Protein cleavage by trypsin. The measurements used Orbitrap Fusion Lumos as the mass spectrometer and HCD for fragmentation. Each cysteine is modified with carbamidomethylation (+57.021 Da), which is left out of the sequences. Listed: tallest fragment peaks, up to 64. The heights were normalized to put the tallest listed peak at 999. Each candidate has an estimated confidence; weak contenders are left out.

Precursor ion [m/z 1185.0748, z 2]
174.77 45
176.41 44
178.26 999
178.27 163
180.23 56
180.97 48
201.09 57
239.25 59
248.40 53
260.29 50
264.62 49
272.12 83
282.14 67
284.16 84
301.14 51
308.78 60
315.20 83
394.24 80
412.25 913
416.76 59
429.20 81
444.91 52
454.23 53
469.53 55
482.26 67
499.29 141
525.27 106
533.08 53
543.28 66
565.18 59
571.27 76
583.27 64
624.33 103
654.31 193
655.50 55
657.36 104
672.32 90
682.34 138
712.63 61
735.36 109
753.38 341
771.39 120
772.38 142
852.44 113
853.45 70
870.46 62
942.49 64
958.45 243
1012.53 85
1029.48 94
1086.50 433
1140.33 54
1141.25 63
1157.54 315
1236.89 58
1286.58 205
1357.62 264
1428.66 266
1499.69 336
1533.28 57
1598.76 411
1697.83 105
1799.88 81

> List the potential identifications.
EVAEAATVVAAAEAGAGEDASSPPAK (0.99)

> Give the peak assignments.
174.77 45 ?
176.41 44 ?
178.26 999 ?
178.27 163 ?
180.23 56 ?
180.97 48 ?
201.09 57 internal AE
239.25 59 ?
248.40 53 ?
260.29 50 ?
264.62 49 ?
272.12 83 internal AEA
282.14 67 b3-18
284.16 84 ?
301.14 51 ?
308.78 60 ?
315.20 83 y3
394.24 80 y4-18
412.25 913 y4
416.76 59 ?
429.20 81 b4
444.91 52 ?
454.23 53 ?
469.53 55 ?
482.26 67 y5-17
499.29 141 y5
525.27 106 ?
533.08 53 ?
543.28 66 a6
565.18 59 ?
571.27 76 b6
583.27 64 ?
624.33 103 ?
654.31 193 b7-18
655.50 55 ?
657.36 104 y7
672.32 90 b7
682.34 138 ?
712.63 61 ?
735.36 109 ?
753.38 341 b8-18
771.39 120 b8
772.38 142 y8
852.44 113 b9-18
853.45 70 ?
870.46 62 b9
942.49 64 ?
958.45 243 y10
1012.53 85 b11
1029.48 94 y11
1086.50 433 y12
1140.33 54 ?
1141.25 63 ?
1157.54 315 y13
1236.89 58 ?
1286.58 205 y14
1357.62 264 y15
1428.66 266 y16
1499.69 336 y17
1533.28 57 ?
1598.76 411 y18
1697.83 105 y19
1799.88 81 ?

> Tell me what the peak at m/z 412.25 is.
m/z 412.25 corresponds to y4, i.e. the last 4 residues (PPAK), charge 1+.

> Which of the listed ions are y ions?
y3, y4, y5, y7, y8, y10, y11, y12, y13, y14, y15, y16, y17, y18 and y19.

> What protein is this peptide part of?
Synaptic vesicle membrane protein VAT-1 homolog (VAT1, A0A096P5X1, Papio anubis), residues 6 to 31.